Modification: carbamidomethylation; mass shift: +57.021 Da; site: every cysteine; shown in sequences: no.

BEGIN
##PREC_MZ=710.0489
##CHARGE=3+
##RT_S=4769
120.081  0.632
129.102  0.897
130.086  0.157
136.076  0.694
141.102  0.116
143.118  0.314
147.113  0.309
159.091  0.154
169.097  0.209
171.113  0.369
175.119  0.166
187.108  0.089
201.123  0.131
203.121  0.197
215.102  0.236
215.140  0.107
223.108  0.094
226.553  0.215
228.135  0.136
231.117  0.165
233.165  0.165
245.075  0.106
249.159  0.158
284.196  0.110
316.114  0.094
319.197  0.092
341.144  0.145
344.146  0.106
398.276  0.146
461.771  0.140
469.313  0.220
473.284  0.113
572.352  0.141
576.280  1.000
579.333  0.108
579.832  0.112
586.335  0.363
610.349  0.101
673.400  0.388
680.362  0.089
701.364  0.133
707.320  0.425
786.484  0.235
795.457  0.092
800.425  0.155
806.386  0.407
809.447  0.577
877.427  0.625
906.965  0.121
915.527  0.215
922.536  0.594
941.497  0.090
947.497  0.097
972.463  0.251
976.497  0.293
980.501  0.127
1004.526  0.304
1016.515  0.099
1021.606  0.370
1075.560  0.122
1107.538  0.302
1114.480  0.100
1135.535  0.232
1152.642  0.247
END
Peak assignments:
* 129.10 = y1-H2O
* 130.09 = y1-NH3
* 141.10 = b3-H2O++
* 143.12 = int. LG-CO
* 147.11 = y1
* 169.10 = int. AP
* 171.11 = int. LG
* 201.12 = y2-NH3
* 203.12 = int. VM-CO
* 228.14 = int. NI
* 231.12 = int. VM
* 319.20 = y3
* 341.14 = int. PEN
* 398.28 = b4
* 461.77 = b9++
* 469.31 = b5
* 576.28 = y5
* 707.32 = y6
* 806.39 = y7
* 809.45 = b8
* 877.43 = y8
* 906.97 = y17-NH3++
* 922.54 = b9
* 976.50 = y9
* 1021.61 = b10
* 1107.54 = y10
* 1152.64 = b11
Match: KLGVAPENIVMVAVMPCTAK, probability 0.99
Mods: only the fixed ones
Formula: C93H162N24O26S3
Monoisotopic mass: 2127.1254 Da
Precursor error: -0.3 ppm
Explained intensity: 56%
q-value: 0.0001
Protein match: Hydrogenase, Fe-only (Ferpe_0291, H9UA89)
Neutral mass: 2127.125 Da
Order not shown by the fragments: K1-V4, P6-N8, P16-C17, T18-A19
Likely co-fragmented peptide: VDEAGFVDPWGVK (2+), giving b2 215.10, b3 344.15, y5 586.34, y6 701.36, y7 800.43, y8 947.50, y9 1004.53, y10 1075.56

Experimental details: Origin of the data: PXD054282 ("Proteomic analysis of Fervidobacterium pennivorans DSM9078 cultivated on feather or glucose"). The sample was taken from Fervidobacterium pennivorans DSM 9078. Experimental condition: strain: DSM 9078; genome: CP003260. The enzyme used for digestion was trypsin. Run on Orbitrap Exploris 480.